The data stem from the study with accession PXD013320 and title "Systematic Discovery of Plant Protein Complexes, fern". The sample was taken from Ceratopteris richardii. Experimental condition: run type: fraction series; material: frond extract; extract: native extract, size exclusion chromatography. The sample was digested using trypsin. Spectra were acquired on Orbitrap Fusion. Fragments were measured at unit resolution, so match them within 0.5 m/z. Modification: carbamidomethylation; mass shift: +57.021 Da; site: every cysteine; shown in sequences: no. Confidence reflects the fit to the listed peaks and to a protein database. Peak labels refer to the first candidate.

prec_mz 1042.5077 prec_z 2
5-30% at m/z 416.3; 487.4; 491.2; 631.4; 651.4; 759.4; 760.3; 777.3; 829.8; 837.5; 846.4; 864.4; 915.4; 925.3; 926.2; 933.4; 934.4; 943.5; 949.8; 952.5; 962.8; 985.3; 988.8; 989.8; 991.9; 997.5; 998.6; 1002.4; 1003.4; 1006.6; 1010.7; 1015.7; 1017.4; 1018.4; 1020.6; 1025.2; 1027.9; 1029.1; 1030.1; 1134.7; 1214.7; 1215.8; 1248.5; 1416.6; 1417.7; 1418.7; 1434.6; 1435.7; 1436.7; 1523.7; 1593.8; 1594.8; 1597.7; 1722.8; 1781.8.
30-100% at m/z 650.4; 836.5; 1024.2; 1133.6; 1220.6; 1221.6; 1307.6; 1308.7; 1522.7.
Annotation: 1307.6: y11 | 1133.6: y9 | 1308.7: y11 iso1 | 1220.6: y10 | 650.4: y5 | 1522.7: y13 | 836.5: y6 | 1221.6: y10 iso1 | 1523.7: y13 iso1 | 487.4: y4 | 1593.8: y14 | 1435.7: y12 | 1134.7: y9 iso1 | 991.9: y17^2 | 777.3: b7 | 1436.7: y12 iso1 | 1594.8: y14 iso1 | 759.4: b7-18 | 651.4: y5 iso1 | 1417.7: y12-18 | 846.4: b8-18 | 837.5: y6 iso1 | 1434.6: b13 | 934.4: b9-17 or y16-18^2 | 1416.6: b13-18 | 1781.8: b16 | 1248.5: b12 | 864.4: b8 | 1597.7: b14 | 491.2: b4 | 943.5: y16^2 | 933.4: b9-18 | 416.3: y3 | 1722.8: y15
Proposed peptide: TPYEASQSSSPLWYAIQR
Certainty: very strong, 99%
Formula: C94H138N24O30
Precursor error: -0.1 ppm
Backbone bonds with an ion: 14 of 17
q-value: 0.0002
Protein: Purple acid phosphatase (KP509_36G026900, A0A8T2QB51)